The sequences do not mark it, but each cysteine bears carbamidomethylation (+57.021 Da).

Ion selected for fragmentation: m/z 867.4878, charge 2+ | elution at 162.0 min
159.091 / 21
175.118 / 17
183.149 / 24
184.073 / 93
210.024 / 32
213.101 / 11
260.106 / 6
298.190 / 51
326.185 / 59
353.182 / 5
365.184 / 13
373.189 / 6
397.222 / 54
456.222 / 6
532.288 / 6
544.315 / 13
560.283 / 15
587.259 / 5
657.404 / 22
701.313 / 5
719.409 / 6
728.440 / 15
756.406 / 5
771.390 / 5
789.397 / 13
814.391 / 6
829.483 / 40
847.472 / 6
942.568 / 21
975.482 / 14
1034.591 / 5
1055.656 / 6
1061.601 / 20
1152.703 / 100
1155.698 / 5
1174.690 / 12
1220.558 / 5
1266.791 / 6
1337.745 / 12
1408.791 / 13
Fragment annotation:
- 365.184: y3
- 719.409: y6
- 847.472: y7
- 1061.601: y9
- 1174.690: y10
- 1337.745: y11
- 1408.791: y12
- 326.185: b2
- 397.222: b3
- 560.283: b4
- 756.406: b6-H2O
- 298.190: a2
- 532.288: a4
- 159.091: immonium W
Top candidate: (+26)-LWAYLTIQQLLSMK 85%
Calculated mass: 1732.9586 Da; Error: +1.4 ppm; Matched intensity: 38%; Bonds covered: 7 of 13; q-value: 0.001; Source protein: Inter-alpha-trypsin inhibitor heavy chain H3 (LOC106565822, A0A1S3LD30); Protein positions: 567-580; Neutral mass: 1732.961 Da; Stretches of unproven order: L1-W2, T6-I7, Q9-L11, S12-K14

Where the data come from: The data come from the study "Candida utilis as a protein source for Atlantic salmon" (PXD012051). Species sampled: Salmo salar. Sample details: material: blood plasma. Digestion protease: trypsin. Instrument for these spectra: Q Exactive.